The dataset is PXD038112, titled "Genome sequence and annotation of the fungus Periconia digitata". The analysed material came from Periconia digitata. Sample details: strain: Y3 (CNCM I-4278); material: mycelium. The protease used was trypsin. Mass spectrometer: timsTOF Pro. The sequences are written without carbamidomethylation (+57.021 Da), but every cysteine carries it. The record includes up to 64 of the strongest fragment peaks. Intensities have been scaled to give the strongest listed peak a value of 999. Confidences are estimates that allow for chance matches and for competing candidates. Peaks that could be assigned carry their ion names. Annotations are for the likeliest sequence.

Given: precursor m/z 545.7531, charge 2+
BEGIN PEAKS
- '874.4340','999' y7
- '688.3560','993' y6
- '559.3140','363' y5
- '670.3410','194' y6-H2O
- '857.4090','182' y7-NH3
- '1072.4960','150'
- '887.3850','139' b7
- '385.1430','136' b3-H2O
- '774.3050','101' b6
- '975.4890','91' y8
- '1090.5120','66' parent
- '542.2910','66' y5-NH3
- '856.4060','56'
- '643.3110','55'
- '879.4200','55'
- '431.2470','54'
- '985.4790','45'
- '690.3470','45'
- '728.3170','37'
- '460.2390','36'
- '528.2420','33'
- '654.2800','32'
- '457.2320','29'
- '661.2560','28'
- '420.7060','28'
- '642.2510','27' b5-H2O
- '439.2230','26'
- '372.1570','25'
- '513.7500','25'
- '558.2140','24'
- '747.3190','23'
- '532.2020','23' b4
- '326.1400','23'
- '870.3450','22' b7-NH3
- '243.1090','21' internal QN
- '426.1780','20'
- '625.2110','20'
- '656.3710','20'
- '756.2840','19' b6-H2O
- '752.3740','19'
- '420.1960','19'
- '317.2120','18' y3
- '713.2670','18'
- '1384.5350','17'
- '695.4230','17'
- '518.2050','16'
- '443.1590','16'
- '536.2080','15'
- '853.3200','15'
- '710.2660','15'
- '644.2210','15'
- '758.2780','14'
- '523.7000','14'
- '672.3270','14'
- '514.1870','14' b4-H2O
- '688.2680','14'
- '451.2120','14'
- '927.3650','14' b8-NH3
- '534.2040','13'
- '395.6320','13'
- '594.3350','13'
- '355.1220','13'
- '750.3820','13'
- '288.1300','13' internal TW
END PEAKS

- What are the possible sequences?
  1. DTWEQNIGK, probability 99%

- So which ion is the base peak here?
  The peak at m/z 874.4340 is y7: the last 7 residues (WEQNIGK), charge 1+.

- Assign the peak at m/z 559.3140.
  m/z 559.3140 is assigned as y5, that is, the last 5 residues (QNIGK), charge 1+.

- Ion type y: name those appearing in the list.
  y3, y5, y6, y7 and y8.

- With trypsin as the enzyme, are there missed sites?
  No site was missed.